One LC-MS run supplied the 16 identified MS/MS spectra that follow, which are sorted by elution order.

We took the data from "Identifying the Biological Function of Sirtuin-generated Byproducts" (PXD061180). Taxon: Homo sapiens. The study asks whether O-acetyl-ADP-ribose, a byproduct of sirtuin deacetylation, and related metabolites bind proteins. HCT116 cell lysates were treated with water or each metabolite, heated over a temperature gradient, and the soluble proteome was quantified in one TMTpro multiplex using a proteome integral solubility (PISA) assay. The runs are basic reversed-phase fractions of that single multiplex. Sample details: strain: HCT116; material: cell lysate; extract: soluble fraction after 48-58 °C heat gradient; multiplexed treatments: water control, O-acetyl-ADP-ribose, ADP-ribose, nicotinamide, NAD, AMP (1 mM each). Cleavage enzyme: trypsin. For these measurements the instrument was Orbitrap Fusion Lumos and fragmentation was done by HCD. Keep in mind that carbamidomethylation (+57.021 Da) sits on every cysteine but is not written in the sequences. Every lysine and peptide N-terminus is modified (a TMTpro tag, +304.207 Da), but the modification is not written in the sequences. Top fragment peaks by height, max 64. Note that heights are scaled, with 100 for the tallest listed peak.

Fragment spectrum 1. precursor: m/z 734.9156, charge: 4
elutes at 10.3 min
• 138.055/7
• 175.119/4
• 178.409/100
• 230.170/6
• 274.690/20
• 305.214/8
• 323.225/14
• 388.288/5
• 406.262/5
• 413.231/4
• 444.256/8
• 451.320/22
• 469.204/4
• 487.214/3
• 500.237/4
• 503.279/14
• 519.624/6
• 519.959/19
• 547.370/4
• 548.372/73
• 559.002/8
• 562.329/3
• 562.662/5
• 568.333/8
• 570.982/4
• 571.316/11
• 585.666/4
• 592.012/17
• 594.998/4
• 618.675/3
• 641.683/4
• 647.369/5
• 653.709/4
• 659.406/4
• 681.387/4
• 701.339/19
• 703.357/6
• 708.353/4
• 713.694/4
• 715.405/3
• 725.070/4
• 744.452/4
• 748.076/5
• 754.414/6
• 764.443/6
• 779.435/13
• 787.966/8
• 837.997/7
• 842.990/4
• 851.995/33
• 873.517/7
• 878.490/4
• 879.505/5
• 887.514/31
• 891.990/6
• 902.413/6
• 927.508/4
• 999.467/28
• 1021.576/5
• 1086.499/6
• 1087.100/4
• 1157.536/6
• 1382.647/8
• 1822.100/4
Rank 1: RKPPTANNSQAPSTNSEPK (90%)
Mass error: +1.2 ppm
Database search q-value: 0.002
From protein: Serine/threonine-protein kinase tousled-like 1 (TLK1, Q9UKI8)
Protein's organism: Homo sapiens
Labelled peaks:
548.372: y2
851.995: b10^2
887.514: b11^2
451.320: y1
274.690: y2^2
592.012: b11^3
568.333: b10^3
787.966: b9^2
305.214: cleaved tag
764.443: y4
1021.576: b14-NH3^2
1087.100: b15^2
725.070: b15^3
842.990: b10-H2O^2
878.490: y5
659.406: y3-H2O
744.452: b8^2
487.214: internal-PSTNS

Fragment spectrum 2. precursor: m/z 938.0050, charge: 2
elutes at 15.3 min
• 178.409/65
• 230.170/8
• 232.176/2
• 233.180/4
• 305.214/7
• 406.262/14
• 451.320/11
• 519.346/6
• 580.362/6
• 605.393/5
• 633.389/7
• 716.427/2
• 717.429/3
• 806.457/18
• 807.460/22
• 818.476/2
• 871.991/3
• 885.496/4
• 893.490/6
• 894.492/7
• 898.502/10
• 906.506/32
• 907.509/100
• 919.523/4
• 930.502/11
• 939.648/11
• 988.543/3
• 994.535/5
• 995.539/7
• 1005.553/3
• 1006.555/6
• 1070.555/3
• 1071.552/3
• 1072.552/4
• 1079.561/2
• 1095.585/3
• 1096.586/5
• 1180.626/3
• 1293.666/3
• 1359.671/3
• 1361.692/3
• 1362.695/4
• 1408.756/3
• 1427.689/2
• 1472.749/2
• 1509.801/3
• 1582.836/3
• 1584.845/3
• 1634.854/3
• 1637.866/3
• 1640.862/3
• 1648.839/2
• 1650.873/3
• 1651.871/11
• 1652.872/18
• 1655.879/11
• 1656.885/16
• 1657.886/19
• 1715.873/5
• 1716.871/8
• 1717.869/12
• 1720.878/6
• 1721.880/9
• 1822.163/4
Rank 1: TLNM[Oxidation]TTSPEEK (90%)
Mass error: +0.1 ppm
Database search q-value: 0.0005
From protein: GMP synthase [glutamine-hydrolyzing] (GMPS, P49915)
Protein's organism: Homo sapiens
Labelled peaks:
806.457: y4
406.262: b1
451.320: y1
305.214: cleaved tag
633.389: b3
894.492: y5 iso1
519.346: b2
893.490: y5
580.362: y2
994.535: y6
605.393: a3
1005.553: b7-CH4SO
1095.585: y7
716.427: b4-CH4SO

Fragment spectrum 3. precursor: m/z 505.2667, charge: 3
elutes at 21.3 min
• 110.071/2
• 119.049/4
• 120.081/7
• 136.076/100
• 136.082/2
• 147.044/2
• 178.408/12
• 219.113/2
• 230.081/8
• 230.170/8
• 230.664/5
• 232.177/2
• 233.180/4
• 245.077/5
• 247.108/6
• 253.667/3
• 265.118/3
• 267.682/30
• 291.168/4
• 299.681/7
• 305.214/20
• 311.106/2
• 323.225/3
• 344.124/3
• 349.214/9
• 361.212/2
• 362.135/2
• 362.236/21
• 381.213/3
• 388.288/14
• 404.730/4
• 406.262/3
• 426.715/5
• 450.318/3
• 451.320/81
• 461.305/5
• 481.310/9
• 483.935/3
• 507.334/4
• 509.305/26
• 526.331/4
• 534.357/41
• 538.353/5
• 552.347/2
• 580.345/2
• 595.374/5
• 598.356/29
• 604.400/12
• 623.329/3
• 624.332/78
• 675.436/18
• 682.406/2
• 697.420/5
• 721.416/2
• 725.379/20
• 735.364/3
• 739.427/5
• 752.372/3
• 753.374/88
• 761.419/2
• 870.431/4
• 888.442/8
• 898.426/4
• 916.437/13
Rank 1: GFDEYM[Oxidation]K (99%)
Mass error: +0.2 ppm
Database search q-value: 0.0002
From protein: Fatty acid-binding protein 5 (FABP5, Q01469)
Protein's organism: Homo sapiens
Labelled peaks:
136.076: imm. Y
753.374: b4
451.320: y1
624.332: b3
534.357: y2-CH4SO
267.682: y2-CH4SO^2
598.356: y2
509.305: b2
362.236: b1
725.379: a4
305.214: cleaved tag
916.437: b5
349.214: y3-CH4SO^2
481.310: a2
888.442: a5
299.681: y2^2
120.081: imm. F
697.420: y3-CH4SO
245.077: internal-DE
898.426: b5-H2O
291.168: y2-NH3^2
735.364: b4-H2O
381.213: y3^2
483.935: precursor-CH4SO^3
761.419: y3
311.106: internal-YM[Oxidation]
580.345: y2-H2O

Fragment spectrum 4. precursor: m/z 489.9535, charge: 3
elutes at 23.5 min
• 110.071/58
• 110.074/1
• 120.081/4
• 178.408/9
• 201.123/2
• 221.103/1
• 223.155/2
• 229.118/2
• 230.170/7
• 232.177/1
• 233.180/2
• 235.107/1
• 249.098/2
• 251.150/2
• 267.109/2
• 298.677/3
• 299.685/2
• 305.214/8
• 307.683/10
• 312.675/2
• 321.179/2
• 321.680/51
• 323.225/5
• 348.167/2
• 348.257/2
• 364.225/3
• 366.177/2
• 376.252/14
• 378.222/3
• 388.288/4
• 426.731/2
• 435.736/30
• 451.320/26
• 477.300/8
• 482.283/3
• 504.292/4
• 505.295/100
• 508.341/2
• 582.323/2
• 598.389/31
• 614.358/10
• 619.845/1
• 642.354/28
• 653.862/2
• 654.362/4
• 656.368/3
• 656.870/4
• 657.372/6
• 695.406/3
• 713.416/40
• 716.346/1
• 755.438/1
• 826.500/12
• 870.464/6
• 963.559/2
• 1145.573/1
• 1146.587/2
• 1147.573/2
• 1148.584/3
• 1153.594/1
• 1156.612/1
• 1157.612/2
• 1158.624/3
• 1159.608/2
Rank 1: AEHLDFK (99%)
Mass error: +0.6 ppm
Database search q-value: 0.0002
From protein: E3 SUMO-protein ligase RanBP2 (RANBP2, P49792)
Protein's organism: Homo sapiens
Labelled peaks:
505.295: b2
110.071: imm. H
321.680: b3^2
713.416: y3
598.389: y2
435.736: b5^2
642.354: b3
451.320: y1
376.252: b1
826.500: y4
614.358: a3
477.300: a2
305.214: cleaved tag
870.464: b5
120.081: imm. F
378.222: b4^2
482.283: y5^2
695.406: y3-H2O
267.109: internal-EH
366.177: internal-HLD
348.257: a1
251.150: internal-HL
229.118: internal-LD
223.155: internal-HL-CO
249.098: internal-EH-H2O
312.675: b3-H2O^2
201.123: internal-LD-CO
963.559: y5
426.731: b5-H2O^2
755.438: b4

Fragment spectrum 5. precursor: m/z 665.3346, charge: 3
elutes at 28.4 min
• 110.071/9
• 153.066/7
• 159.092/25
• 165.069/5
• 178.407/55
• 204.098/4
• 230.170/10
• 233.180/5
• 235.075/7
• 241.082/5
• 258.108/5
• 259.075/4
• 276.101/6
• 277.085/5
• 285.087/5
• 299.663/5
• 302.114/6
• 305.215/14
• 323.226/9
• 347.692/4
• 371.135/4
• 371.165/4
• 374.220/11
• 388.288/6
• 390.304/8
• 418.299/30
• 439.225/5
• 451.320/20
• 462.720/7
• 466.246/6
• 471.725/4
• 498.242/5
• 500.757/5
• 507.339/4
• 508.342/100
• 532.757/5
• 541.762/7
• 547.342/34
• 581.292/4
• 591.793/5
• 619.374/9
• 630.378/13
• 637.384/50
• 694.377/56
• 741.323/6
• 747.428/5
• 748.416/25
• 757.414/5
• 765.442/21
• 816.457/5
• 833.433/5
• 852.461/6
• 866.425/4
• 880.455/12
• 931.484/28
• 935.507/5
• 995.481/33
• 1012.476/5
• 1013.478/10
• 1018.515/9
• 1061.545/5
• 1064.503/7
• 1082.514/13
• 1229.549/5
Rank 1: IEM[Oxidation]WDSM[Oxidation]QEGK (99%)
Mass error: +1.9 ppm
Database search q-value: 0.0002
From protein: Selenoprotein S (SELENOS, Q9BQE4)
Protein's organism: Homo sapiens
Labelled peaks:
508.342: y2
694.377: b3
637.384: y3
547.342: b2
995.481: b5
418.299: b1
931.484: b5-CH4SO
159.092: imm. W
748.416: y4-NH3
765.442: y4
451.320: y1
305.215: cleaved tag
1082.514: b6
630.378: b3-CH4SO
880.455: b4
374.220: y4-H2O^2
619.374: y3-H2O
1018.515: b6-CH4SO
390.304: a1
1064.503: b6-H2O
235.075: internal-SM[Oxidation]
852.461: a4
276.101: internal-M[Oxidation]Q
302.114: internal-WD
747.428: y4-H2O
258.108: internal-QE
816.457: b4-CH4SO
935.507: y6-CH4SO
1229.549: b7
277.085: internal-EM[Oxidation]
259.075: internal-EM[Oxidation]-H2O

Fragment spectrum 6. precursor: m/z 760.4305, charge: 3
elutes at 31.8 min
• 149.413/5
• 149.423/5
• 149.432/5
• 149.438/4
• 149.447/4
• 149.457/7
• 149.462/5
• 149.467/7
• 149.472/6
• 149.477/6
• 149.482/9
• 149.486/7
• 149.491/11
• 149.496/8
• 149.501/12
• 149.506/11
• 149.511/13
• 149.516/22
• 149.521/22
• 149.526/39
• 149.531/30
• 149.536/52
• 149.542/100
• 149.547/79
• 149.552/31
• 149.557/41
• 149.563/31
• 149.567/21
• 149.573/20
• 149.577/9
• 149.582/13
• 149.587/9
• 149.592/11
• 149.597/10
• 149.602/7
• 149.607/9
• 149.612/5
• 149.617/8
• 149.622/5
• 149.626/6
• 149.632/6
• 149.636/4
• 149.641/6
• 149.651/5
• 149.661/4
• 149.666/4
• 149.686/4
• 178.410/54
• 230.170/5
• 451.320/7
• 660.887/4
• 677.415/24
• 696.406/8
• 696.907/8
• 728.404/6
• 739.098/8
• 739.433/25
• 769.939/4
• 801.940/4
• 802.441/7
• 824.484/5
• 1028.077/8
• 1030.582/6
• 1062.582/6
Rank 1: IKEEM[Oxidation]EAFPEK (90%)
Mass error: -0.2 ppm
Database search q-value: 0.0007
From protein: Proteasome assembly chaperone 4 (PSMG4, Q5JS54)
Protein's organism: Homo sapiens
Labelled peaks:
677.415: y3
739.098: precursor-CH4SO^3
451.320: y1
802.441: b8^2 iso1
728.404: b7^2
824.484: y4
801.940: b8^2

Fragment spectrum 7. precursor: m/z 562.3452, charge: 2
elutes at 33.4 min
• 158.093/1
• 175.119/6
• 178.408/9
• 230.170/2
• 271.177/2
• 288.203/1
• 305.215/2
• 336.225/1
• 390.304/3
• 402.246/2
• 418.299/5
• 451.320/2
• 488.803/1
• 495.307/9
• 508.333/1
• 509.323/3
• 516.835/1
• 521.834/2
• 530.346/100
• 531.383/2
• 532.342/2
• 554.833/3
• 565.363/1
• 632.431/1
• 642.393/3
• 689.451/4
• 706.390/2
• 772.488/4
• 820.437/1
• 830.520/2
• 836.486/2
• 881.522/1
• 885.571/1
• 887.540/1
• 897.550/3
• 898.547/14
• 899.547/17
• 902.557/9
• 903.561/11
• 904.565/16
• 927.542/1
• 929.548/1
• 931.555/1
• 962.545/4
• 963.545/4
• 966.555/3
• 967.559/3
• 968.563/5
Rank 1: ILTGM[Oxidation]LR (90%)
Mass error: +0.3 ppm
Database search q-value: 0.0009
From protein: Vesicle transport through interaction with t-SNAREs homolog 1A (VTI1A, Q96AJ9)
Protein's organism: Homo sapiens
Labelled peaks:
530.346: precursor-CH4SO^2
175.119: y1
418.299: b1
689.451: b4
772.488: b5-CH4SO
642.393: y6-CH4SO
390.304: a1
836.486: b5
531.383: b2
271.177: y2-NH3
706.390: y6
305.215: cleaved tag
288.203: y2
632.431: b3
885.571: b6-CH4SO
158.093: y1-NH3
931.555: b6-H2O

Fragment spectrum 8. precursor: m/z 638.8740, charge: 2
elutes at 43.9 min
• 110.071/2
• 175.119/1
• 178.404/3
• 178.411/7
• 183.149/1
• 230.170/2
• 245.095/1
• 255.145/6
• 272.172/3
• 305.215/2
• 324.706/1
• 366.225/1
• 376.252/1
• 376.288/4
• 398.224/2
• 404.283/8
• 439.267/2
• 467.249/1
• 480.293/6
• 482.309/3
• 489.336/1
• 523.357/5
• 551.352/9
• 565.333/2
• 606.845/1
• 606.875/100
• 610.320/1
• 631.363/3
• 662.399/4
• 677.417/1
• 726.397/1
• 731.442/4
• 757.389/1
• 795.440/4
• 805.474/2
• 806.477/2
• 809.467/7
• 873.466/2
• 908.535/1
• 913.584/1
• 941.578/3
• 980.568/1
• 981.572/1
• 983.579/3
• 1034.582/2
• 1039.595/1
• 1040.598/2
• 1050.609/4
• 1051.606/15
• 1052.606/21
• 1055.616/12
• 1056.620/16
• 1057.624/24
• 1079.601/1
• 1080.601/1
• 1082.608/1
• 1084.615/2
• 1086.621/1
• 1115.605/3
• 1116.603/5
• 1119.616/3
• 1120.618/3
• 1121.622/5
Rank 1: VFPM[Oxidation]PLPR (90%)
Mass error: +0.0 ppm
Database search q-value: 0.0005
From protein: Condensin complex subunit 2 (NCAPH, Q15003)
Protein's organism: Homo sapiens
Labelled peaks:
606.875: precursor-CH4SO^2
551.352: b2
404.283: b1
809.467: y7-CH4SO
255.145: y2-NH3
523.357: a2
376.288: a1
795.440: b4
662.399: y6-CH4SO
731.442: b4-CH4SO
272.172: y2
482.309: y4
941.578: b6-CH4SO
305.215: cleaved tag
1084.615: b7-H2O
873.466: y7
726.397: y6
175.119: y1

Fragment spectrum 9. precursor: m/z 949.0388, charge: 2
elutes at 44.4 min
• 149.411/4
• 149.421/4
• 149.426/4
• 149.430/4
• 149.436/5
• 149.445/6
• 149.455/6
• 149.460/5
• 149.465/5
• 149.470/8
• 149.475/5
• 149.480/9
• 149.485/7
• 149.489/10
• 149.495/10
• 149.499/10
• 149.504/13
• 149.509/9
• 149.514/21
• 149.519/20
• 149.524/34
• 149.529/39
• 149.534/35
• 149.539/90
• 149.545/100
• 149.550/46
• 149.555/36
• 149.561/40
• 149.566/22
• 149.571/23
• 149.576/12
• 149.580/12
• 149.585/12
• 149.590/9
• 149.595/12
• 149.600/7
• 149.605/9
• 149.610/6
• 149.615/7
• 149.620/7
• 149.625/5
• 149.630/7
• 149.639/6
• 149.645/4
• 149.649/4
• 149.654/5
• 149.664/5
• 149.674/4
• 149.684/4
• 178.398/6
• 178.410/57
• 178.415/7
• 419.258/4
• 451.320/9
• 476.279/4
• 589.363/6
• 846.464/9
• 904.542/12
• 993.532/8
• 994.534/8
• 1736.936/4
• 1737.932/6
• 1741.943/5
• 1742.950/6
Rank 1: NGIQEFPENIK (90%)
Mass error: +1.5 ppm
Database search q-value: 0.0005
From protein: Erbin (ERBIN, Q96RT1)
Protein's organism: Homo sapiens
Labelled peaks:
904.542: y5
451.320: y1
846.464: b5
994.534: b6 iso1
993.532: b6
589.363: b3
476.279: b2
419.258: b1

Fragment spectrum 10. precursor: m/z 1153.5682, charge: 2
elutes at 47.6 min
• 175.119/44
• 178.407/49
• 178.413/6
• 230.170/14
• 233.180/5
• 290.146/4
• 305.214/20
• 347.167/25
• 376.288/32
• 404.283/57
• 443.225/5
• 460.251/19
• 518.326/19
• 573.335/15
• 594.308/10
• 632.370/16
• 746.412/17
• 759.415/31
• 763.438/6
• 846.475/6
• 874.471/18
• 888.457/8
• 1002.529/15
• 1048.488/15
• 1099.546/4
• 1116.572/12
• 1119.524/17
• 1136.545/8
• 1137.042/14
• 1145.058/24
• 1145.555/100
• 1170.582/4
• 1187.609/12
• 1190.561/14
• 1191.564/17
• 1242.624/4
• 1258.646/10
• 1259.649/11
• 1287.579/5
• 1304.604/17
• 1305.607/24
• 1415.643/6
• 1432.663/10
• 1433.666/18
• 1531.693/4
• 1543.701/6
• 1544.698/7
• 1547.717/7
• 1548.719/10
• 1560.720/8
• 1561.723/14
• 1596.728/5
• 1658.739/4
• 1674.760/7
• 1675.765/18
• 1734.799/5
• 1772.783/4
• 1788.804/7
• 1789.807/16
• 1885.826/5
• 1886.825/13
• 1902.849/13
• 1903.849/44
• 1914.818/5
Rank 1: VNNNQQNAACEWLLGDR (99%)
Mass error: +1.1 ppm
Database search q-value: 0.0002
From protein: Ubiquitin-associated domain-containing protein 1 (UBAC1, Q9BSL1)
Protein's organism: Homo sapiens
Labelled peaks:
404.283: b1
175.119: y1
376.288: a1
759.415: y6
347.167: y3
1145.058: precursor-NH3^2
1305.607: y11 iso1
305.214: cleaved tag
460.251: y4
518.326: b2
874.471: b5
1191.564: y10 iso1
746.412: b4
1119.524: y9
1304.604: y11
632.370: b3
1048.488: y8
573.335: y5
1002.529: b6
1561.723: y13 iso1
1190.561: y10
1902.849: y16
1116.572: b7
1187.609: b8
1259.649: b9 iso1
1432.663: y12
1258.646: b9
1548.719: b11 iso1
888.457: y7
1560.720: y13
1547.717: b11
1544.698: y13-NH3 iso1
1674.760: y14
1788.804: y15
1415.643: y12-NH3
1543.701: y13-NH3
846.475: a5
1287.579: y11-NH3
1885.826: y16-NH3
443.225: y4-NH3
1170.582: b8-NH3
290.146: y2
1099.546: b7-NH3

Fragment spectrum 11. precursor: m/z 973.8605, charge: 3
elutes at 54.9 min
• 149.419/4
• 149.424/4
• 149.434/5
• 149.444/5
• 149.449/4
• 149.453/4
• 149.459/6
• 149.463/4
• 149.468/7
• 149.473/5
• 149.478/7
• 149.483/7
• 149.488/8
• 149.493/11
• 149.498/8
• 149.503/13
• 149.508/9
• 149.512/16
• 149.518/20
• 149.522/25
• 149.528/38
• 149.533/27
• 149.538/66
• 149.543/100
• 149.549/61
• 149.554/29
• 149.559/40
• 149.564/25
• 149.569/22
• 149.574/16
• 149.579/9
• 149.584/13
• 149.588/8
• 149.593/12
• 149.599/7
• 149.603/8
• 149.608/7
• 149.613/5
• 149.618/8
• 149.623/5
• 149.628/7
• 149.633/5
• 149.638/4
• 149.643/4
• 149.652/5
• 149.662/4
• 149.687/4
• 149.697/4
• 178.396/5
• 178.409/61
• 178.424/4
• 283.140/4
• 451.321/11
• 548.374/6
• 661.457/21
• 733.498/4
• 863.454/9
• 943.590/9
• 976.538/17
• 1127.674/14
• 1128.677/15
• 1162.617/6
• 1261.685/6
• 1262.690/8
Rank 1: TQQSNIWVNM[Oxidation]GNVPSPNAPLK (90%)
Mass error: +0.9 ppm
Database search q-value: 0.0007
From protein: Ubiquitin carboxyl-terminal hydrolase 32 (USP32, Q8NFA0)
Protein's organism: Homo sapiens
Labelled peaks:
661.457: y3
976.538: b6
1128.677: y8 iso1
1127.674: y8
451.321: y1
943.590: y6
863.454: b5
1262.690: b8 iso1
1162.617: b7
1261.685: b8

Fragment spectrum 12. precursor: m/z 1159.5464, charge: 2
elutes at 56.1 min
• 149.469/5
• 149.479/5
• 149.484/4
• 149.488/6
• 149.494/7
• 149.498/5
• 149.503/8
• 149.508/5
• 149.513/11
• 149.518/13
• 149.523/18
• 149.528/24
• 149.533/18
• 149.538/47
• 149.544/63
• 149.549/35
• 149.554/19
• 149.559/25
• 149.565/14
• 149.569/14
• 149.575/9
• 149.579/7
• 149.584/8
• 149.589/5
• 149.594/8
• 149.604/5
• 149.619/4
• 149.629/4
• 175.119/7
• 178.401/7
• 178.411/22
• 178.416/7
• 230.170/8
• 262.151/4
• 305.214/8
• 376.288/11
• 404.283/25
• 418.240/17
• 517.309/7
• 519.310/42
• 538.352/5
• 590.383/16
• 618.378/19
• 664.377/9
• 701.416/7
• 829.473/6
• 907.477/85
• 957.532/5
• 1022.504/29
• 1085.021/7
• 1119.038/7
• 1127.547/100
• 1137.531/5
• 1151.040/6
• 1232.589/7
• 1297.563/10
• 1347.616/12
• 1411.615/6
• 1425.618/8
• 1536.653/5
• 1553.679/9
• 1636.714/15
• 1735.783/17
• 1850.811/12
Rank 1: VDVM[Oxidation]QQCDDGWFVGVSR (99%)
Mass error: -0.4 ppm
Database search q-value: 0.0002
From protein: Vinexin (SORBS3, O60504)
Protein's organism: Homo sapiens
Labelled peaks:
1127.547: precursor-CH4SO^2
907.477: y8
519.310: b2
1022.504: y9
404.283: b1
618.378: b3
418.240: y4
1735.783: y15-CH4SO
590.383: a3
1636.714: b11-H2O
1850.811: y16-CH4SO
1347.616: b9-CH4SO
376.288: a1
1297.563: y11
1553.679: y13
664.377: y6
305.214: cleaved tag
1425.618: y12
175.119: y1
517.309: y5
1232.589: b8-CH4SO
701.416: b4-CH4SO
1151.040: precursor-NH3^2
1411.615: b9
829.473: b5-CH4SO
957.532: b6-CH4SO
1536.653: y13-NH3
1137.531: y10
262.151: y2

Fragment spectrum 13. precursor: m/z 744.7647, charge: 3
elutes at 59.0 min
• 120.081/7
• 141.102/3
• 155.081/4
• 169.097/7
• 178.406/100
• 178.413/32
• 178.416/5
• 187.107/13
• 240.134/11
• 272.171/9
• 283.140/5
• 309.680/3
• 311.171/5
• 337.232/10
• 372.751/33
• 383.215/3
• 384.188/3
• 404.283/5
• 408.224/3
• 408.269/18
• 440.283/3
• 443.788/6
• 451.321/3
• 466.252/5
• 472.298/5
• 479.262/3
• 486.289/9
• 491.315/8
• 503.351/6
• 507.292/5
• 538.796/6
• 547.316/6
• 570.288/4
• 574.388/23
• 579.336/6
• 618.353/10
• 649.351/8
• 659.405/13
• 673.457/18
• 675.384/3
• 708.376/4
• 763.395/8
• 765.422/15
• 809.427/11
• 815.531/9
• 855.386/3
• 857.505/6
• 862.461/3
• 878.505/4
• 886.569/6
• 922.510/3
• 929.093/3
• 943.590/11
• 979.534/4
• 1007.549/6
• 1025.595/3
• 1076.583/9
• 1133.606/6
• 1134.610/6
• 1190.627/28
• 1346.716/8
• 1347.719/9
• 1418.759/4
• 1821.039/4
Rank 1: VVAVAAAGVGGPGLTELGHPR (99%)
Mass error: +0.5 ppm
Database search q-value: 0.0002
From protein: Transcription factor Gibbin (AHDC1, Q5TGY3)
Protein's organism: Homo sapiens
Labelled peaks:
1190.627: y12
574.388: b3
673.457: b4
809.427: y7
943.590: b8
815.531: b6
272.171: y2
1347.719: y14 iso1
1076.583: y10
1346.716: y14
1134.610: y11 iso1
886.569: b7
503.351: b2
538.796: y10^2
579.336: y5
1133.606: y11
311.171: internal-VGGP
466.252: y4
404.283: b1
708.376: y6
979.534: y9
922.510: y8

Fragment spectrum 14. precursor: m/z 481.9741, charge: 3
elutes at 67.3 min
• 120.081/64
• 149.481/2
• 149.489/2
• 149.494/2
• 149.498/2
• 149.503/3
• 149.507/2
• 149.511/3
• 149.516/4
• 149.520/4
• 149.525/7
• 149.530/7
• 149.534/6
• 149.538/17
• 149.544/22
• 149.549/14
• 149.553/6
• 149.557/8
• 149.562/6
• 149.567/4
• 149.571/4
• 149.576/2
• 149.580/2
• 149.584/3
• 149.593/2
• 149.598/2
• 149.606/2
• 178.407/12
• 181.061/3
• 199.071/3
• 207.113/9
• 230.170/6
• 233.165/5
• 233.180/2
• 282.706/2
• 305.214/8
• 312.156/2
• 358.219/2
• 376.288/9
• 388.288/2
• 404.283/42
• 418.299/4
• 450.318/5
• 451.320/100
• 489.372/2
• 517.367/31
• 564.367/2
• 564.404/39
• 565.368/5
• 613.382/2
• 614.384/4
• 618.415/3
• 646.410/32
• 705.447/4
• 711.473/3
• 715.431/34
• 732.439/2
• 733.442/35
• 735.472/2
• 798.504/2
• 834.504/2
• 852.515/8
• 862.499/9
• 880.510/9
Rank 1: VIESFIK (95%)
Mass error: +0.7 ppm
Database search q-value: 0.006
From protein: Retinoblastoma-associated protein (RB1, P06400)
Protein's organism: Homo sapiens
Labelled peaks:
451.320: y1
120.081: imm. F
404.283: b1
564.404: y2
733.442: b4
715.431: b4-H2O
646.410: b3
517.367: b2
880.510: b5
376.288: a1
862.499: b5-H2O
305.214: cleaved tag
852.515: a5
705.447: a4
711.473: y3
618.415: a3
282.706: y2^2
798.504: y4
489.372: a2

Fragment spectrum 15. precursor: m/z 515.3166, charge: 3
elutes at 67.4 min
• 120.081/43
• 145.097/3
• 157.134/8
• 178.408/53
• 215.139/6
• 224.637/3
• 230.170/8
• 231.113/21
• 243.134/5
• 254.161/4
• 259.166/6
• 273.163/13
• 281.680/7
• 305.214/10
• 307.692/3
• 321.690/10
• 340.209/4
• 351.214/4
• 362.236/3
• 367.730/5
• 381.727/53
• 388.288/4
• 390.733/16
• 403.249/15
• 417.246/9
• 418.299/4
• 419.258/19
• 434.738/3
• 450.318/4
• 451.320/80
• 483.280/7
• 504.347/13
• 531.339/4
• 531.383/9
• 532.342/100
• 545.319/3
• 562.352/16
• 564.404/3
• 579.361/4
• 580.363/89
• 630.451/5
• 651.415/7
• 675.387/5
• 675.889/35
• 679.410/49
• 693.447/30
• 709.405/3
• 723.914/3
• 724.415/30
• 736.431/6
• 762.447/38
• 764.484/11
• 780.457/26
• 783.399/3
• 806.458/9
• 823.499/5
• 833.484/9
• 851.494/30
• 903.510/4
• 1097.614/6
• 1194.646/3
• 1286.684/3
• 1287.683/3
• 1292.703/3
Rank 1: GGLFTALEK (99%)
Mass error: +0.8 ppm
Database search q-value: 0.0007
From protein: Chromodomain-helicase-DNA-binding protein 1-like (CHD1L, Q86WJ1)
Protein's organism: Homo sapiens
Labelled peaks:
532.342: b3
580.363: y2
451.320: y1
679.410: b4
120.081: imm. F
762.447: b5-H2O
693.447: y3
851.494: b6
780.457: b5
419.258: b2
562.352: y2-H2O
504.347: a3
764.484: y4
305.214: cleaved tag
833.484: b6-H2O
651.415: a4
281.680: y2-H2O^2
215.139: internal-LE-CO
243.134: internal-LE
823.499: a6
362.236: b1

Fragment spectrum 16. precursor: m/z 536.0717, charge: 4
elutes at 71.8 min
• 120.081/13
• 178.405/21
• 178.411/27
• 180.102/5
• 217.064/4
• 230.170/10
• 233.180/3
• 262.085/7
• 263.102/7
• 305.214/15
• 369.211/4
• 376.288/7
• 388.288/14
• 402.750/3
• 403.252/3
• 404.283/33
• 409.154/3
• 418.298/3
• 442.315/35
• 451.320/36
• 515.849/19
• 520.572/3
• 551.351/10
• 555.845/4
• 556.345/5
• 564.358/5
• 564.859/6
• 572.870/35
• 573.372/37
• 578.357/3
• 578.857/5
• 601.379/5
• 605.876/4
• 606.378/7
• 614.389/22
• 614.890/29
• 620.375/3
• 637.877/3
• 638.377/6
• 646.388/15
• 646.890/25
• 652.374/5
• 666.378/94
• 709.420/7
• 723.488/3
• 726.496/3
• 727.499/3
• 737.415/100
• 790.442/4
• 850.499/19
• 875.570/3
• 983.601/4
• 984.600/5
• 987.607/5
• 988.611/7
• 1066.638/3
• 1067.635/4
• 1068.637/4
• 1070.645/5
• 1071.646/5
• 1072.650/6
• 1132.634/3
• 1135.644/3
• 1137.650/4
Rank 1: VFDAIM[Oxidation]NFKK (99%)
Mass error: +1.9 ppm
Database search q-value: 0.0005
From protein: Elongation factor 2 (EEF2, P13639)
Protein's organism: Homo sapiens
Labelled peaks:
737.415: b4
666.378: b3
573.372: y4^2 iso1
451.320: y1
442.315: y2^2
572.870: y4^2
404.283: b1
614.890: y5-CH4SO^2 iso1
614.389: y5-CH4SO^2
515.849: y3^2
850.499: b5
305.214: cleaved tag
646.388: y5^2
120.081: imm. F
551.351: b2
376.288: a1
263.102: internal-FD
709.420: a4
262.085: internal-M[Oxidation]N
564.859: y4-NH3^2 iso1
638.377: a3
564.358: y4-NH3^2
637.877: y5-NH3^2
409.154: internal-M[Oxidation]NF